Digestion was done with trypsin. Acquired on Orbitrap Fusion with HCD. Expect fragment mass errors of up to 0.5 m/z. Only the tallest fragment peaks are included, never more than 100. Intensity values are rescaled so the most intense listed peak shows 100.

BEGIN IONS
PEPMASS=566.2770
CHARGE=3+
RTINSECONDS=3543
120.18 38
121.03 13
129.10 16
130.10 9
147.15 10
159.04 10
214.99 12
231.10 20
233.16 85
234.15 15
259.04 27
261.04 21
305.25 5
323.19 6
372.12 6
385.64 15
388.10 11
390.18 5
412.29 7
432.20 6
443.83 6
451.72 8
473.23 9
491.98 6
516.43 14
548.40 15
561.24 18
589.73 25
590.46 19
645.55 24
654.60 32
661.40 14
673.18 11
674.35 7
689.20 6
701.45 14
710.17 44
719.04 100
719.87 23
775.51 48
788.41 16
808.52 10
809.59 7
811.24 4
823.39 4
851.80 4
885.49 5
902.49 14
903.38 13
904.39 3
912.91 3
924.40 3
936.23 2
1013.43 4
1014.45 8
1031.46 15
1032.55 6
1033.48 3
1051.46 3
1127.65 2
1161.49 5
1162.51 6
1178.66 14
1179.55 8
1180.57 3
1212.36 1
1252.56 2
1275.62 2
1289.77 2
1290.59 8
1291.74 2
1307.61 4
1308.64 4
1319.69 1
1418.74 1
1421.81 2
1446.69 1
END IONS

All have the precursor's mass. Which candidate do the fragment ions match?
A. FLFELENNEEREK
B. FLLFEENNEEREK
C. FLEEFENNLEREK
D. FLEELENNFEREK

Option C. Tally of matched b and y ions: 9 for A, 7 for B, 18 for C and 13 for D.

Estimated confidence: firm
Matched peaks: 120.18 is F immonium | 129.10 is y(1)-H2O | 147.15 is y(1) | 233.16 is a(2) | 259.04 is y(2)-NH3 | 261.04 is b(2) | 372.12 is b(3)-H2O | 385.64 is y(6)-H2O 2+ | 390.18 is b(3) | 432.20 is y(3) | 451.72 is y(7) 2+ | 516.43 is y(8) 2+ | 561.24 is y(4) | 589.73 is y(9) 2+ | 654.60 is y(10) 2+ | 719.04 is y(11) 2+ | 775.51 is y(12) 2+ | 788.41 is y(6) | 885.49 is y(7)-NH3 | 902.49 is y(7) | 1013.43 is y(8)-H2O | 1014.45 is y(8)-NH3 | 1031.46 is y(8) | 1032.55 is y(8) isotope | 1161.49 is y(9)-NH3 | 1178.66 is y(9) | 1179.55 is y(9) isotope | 1290.59 is y(10)-NH3 | 1291.74 is y(10)-NH3 isotope | 1307.61 is y(10) | 1308.64 is y(10) isotope